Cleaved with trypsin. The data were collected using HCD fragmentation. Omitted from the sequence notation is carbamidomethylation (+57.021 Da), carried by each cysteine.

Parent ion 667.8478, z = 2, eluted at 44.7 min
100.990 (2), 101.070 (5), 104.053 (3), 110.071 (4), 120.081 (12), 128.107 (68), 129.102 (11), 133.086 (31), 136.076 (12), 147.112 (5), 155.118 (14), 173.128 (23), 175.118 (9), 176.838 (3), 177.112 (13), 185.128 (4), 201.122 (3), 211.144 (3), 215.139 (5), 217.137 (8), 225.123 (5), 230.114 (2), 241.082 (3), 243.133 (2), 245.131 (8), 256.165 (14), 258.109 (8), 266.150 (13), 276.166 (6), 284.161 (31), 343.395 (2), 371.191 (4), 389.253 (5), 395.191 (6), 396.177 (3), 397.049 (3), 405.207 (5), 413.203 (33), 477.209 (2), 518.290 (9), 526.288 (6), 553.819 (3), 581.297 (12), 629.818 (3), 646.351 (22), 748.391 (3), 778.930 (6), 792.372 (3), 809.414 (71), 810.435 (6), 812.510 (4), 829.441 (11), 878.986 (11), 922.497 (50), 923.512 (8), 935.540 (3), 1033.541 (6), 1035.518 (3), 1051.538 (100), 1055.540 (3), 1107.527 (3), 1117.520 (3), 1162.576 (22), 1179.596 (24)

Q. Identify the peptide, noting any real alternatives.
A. [Acetyl]-LQEIYQELTR, 99%

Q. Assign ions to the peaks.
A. {"101.07": "imm. Q", "128.11": "a1", "136.08": "imm. Y", "175.12": "y1", "215.14": "int LT", "225.12": "int EI-H2O", "230.11": "int QE-CO", "243.13": "int EI", "256.17": "a2", "258.11": "int QE", "266.15": "b2-H2O", "276.17": "y2", "284.16": "b2", "371.19": "int QEI", "389.25": "y3", "395.19": "b3-H2O", "396.18": "b3-NH3", "405.21": "y6++", "413.20": "b3", "518.29": "y4", "526.29": "b4", "581.30": "y9-H2O++", "646.35": "y5", "809.41": "y6", "922.50": "y7", "1033.54": "y8-H2O", "1051.54": "y8", "1162.58": "y9-NH3", "1179.60": "y9"}

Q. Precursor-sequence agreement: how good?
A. Compared with the calculated m/z (667.8512), the error amounts to -5.0 ppm.